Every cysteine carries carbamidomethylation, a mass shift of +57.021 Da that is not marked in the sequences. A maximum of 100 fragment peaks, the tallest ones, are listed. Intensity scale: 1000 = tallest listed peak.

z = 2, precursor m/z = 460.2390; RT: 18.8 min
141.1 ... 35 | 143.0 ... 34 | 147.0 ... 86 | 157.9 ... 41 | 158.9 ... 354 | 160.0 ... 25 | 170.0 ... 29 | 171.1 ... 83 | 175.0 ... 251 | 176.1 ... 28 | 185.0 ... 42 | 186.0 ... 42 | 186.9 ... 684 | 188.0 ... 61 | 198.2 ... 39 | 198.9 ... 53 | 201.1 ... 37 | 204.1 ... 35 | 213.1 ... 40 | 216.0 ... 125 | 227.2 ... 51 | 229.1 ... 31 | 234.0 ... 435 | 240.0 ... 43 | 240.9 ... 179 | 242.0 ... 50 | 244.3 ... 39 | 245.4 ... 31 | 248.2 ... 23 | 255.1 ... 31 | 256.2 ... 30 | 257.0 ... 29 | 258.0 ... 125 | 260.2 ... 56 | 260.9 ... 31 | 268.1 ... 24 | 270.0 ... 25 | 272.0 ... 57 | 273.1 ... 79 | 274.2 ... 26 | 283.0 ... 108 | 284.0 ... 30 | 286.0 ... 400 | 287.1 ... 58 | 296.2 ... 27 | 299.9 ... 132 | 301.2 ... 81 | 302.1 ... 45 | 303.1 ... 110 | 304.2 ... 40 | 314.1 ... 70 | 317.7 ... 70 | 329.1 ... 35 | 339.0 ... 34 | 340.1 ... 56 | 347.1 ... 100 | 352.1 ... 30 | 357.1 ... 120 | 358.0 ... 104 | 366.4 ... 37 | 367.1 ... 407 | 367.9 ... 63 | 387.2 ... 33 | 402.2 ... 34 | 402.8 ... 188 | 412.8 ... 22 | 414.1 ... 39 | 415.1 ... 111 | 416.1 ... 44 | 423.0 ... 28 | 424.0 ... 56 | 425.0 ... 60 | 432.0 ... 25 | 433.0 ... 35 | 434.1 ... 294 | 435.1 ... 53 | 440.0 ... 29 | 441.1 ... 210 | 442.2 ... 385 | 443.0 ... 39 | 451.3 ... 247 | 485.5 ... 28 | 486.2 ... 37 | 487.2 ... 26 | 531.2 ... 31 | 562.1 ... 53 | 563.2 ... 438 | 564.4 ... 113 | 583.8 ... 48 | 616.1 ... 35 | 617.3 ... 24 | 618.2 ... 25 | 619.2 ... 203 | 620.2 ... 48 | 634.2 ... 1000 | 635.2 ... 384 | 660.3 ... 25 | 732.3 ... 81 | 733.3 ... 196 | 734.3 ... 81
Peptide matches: {"DAVAEMKR": "very strong"}
PTMs: none
Elemental formula: C37H66N12O13S
Explained intensity: 51%
Backbone bonds with an ion: 7 of 7
Protein: Pyridoxine 5'-phosphate synthase (pdxJ, P0A795)
Protein positions: 229-236
Taxon: Escherichia coli
Precursor neutral mass: 918.463 Da
Order not shown by the fragments: none
Assigned peaks: 158.9: a2, 175.0: y1, 186.9: b2, 258.0: a3, 268.1: b3-H2O, 286.0: b3, 303.1: y2, 339.0: b4-H2O, 357.1: b4, 367.1: y6++, 402.8: y7++, 434.1: y3, 435.1: y3 isotope, 451.3: precursor-H2O++, 563.2: y4, 634.2: y5, 635.2: y5 isotope, 733.3: y6, 734.3: y6 isotope

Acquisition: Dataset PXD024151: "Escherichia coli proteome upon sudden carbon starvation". Sample from Escherichia coli. Sample conditions: material: cells. Protein cleavage by trypsin. The instrument in this experiment was LTQ Orbitrap Elite; ions were fragmented by CID. The fragment scans are low resolution (about ±0.5 m/z).